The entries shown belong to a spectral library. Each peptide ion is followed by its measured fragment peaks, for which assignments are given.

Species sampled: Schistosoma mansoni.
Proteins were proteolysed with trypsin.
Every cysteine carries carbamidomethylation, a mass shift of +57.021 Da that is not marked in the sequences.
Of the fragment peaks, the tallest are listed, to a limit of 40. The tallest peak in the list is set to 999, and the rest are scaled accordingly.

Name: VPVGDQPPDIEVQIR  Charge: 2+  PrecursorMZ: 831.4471
[1066.59,999] = y9
[969.54,283] = y8
[918.54,281]
[1366.70,274] = y12
[197.13,216] = b2
[1248.66,205]
[169.13,196] = a2
[757.46,189] = y6
[1465.76,147] = y13
[1046.60,130]
[1177.62,124] = y10-NH3
[1194.65,124] = y10
[369.18,115] = int. PVGD
[497.24,104] = int. PVGDQ
[1572.60,81]
[515.33,79] = y4
[468.25,74] = b5
[485.27,65] = y8^2+
[596.30,62] = b6
[1572.84,57]
[175.12,55] = y1
[568.31,51] = a6
[350.18,51]
[872.48,51] = y7
[198.11,50]
[1309.67,46] = y11
[386.20,39]
[254.15,39] = int. PVG
[644.37,39] = y5
[496.25,34]
[595.32,33]
[718.28,33]
[708.40,29]
[1161.62,28]
[368.19,24]
[301.11,24] = int. GDQ
[1049.56,24] = y9-NH3
[296.20,23] = b3
[243.11,23]
[393.18,23]
ID confidence: very strong, 99%

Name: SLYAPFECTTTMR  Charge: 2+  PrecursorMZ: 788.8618
[1142.50,999] = y9
[1033.60,697]
[136.08,454] = imm. Y
[919.51,353]
[818.46,260]
[1032.59,247]
[173.13,204] = a2
[1213.53,197] = y10
[1045.44,194] = y8
[201.12,186] = b2
[412.18,185]
[446.30,181]
[364.19,178] = b3
[313.11,176]
[1233.71,154]
[898.37,149] = y7
[769.33,129] = y6
[343.16,125]
[1146.68,118]
[244.09,117]
[215.10,113]
[198.09,106]
[430.19,98]
[260.20,97]
[632.40,95]
[147.11,93]
[129.10,87]
[426.20,77]
[1575.45,77]
[187.11,76]
[331.12,70]
[217.13,69]
[282.18,66]
[319.16,60]
[311.17,60]
[525.27,59]
[1098.46,53]
[397.21,50]
[1015.58,46]
[394.17,43]
ID confidence: very strong, 99%

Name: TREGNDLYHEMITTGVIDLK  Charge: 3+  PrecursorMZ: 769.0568
[1215.56,999]
[949.44,709] = b8
[673.29,566] = b6
[1346.58,530] = b11
[1086.49,465] = b9
[921.44,351] = a8
[786.36,253] = b7
[1700.77,240] = b15-H2O
[1382.59,233]
[260.20,228] = y2
[1459.66,225] = b12
[1187.54,188]
[1058.51,187] = a9
[175.12,150]
[1542.69,143] = b13-H2O
[1216.59,137]
[1718.78,128] = b15
[1651.69,126]
[496.27,108]
[270.11,108]
[285.13,95]
[375.22,95] = y3
[687.42,94]
[1431.66,85] = a12
[905.46,83]
[201.12,82] = int. DL-CO
[753.36,80]
[159.09,80]
[1090.61,78] = y10
[706.44,75]
[1196.59,74]
[786.51,74]
[1082.52,72]
[229.12,71] = int. DL
[267.11,68] = int. HE
[608.77,66]
[488.31,66] = y4
[846.50,66] = y8
[215.14,65] = int. IT
[1764.77,62]
ID confidence: very strong, 99%